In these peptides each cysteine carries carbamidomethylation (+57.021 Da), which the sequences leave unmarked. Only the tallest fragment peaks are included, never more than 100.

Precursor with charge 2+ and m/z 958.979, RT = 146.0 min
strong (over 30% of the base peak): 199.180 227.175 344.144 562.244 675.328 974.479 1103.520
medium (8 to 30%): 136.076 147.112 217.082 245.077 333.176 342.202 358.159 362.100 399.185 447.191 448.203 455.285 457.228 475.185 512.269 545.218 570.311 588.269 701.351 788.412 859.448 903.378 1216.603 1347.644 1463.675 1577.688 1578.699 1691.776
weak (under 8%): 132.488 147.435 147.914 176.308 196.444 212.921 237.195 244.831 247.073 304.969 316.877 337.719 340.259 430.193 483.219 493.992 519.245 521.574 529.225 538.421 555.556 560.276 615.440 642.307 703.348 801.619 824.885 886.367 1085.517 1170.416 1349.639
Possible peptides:
  LLLDDMLEDAILNDGEK (99%)
Molecular formula: C82H137N19O31S; Matched intensity: 75%; Cleavages seen: 14 of 16; Organism: Sparus aurata; Neutral mass: 1915.943 Da; Order not shown by the fragments: G15-E16
Fragment annotation: 147.112 y1 | 333.176 y3 | 448.203 y4 | 562.244 y5 | 675.328 y6 | 788.412 y7 | 859.448 y8 | 974.479 y9 | 1103.520 y10 | 1216.603 y11 | 1347.644 y12 | 1577.688 y14 | 227.175 b2 | 340.259 b3 | 455.285 b4 | 570.311 b5 | 701.351 b6 | 430.193 y4-H2O | 545.218 y5-NH3 | 1085.517 y10-H2O | 199.180 a2 | 217.082 int(ED-CO) | 245.077 int(ED) | 247.073 int(DM) | 342.202 int(LLD) | 344.144 int(LDD) | 358.159 int(LED) | 362.100 int(DDM) | 457.228 int(LLDD) | 475.185 int(LDDM) | 1578.699 y14 isotope

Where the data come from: Source organism: Sparus aurata. Sample details: material: skin mucus; treatment: hypoxia. For digestion, trypsin was used. MS/MS acquired on Q Exactive.